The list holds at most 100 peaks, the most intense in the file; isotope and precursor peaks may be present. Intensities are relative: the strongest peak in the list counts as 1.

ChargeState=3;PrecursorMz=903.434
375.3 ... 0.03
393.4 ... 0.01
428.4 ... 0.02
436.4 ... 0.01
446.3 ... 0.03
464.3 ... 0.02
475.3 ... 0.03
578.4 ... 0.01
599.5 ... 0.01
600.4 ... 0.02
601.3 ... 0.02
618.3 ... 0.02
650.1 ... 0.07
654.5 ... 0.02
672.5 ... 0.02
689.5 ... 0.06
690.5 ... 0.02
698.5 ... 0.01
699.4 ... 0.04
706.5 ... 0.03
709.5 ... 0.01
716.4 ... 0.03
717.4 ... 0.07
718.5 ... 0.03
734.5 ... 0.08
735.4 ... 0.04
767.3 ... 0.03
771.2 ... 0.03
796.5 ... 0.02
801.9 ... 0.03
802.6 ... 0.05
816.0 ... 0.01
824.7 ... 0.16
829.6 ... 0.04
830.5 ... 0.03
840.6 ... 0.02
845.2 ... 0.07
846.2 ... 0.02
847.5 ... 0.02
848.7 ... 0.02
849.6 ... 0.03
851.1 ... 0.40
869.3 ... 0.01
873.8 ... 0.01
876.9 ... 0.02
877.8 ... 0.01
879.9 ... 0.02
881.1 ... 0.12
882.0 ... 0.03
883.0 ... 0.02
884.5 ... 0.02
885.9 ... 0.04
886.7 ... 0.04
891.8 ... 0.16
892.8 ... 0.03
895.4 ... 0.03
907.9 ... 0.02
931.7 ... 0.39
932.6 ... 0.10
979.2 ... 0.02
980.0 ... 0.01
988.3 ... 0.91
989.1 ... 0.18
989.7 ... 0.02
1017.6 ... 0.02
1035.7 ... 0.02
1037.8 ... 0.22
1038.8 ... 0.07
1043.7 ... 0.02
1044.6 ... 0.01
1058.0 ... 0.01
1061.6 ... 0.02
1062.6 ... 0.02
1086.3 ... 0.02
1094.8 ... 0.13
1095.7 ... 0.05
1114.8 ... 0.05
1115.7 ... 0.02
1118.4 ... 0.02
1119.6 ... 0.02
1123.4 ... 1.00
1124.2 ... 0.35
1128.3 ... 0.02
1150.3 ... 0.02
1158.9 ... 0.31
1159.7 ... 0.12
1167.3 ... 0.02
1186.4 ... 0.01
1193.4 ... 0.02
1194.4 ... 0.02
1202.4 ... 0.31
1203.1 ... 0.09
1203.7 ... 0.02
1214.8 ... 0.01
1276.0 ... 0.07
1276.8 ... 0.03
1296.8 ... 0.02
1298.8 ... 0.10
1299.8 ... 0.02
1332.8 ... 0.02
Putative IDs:
#1 ASFSAGNVITIDDTTATHQAEAASAMK (confidence 99%)
Modified residues: none
Molecular formula: C113H182N32O43S
Intensity explained: 59%
Precursor neutral mass: 2707.280 Da
Order not fixed by the main ion series: A1-S2, I11-K27
Fragment ions:
- b5-H2O+, 446.3
- b8-H2O+, 716.4
- b8-NH3+, 717.4
- b8-NH3+ isotope, 718.5
- b8+, 734.5
- b8+ isotope, 735.4
- y16++ or b17-H2O++, 824.7
- b9+, 847.5
- y25+++, 851.1
- y17++, 881.1
- y18++, 931.7
- y19++, 988.3
- y20++, 1037.8
- y21++, 1094.8
- y22++, 1123.4
- y23++, 1158.9
- y24++, 1202.4

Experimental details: Organisms in this study: Bathymodiolus thermophilus and Bathymodiolus azoricus. Recorded for this sample: material: gill tissue. Digestion: trypsin. Fragment m/z values are accurate only to about 0.5.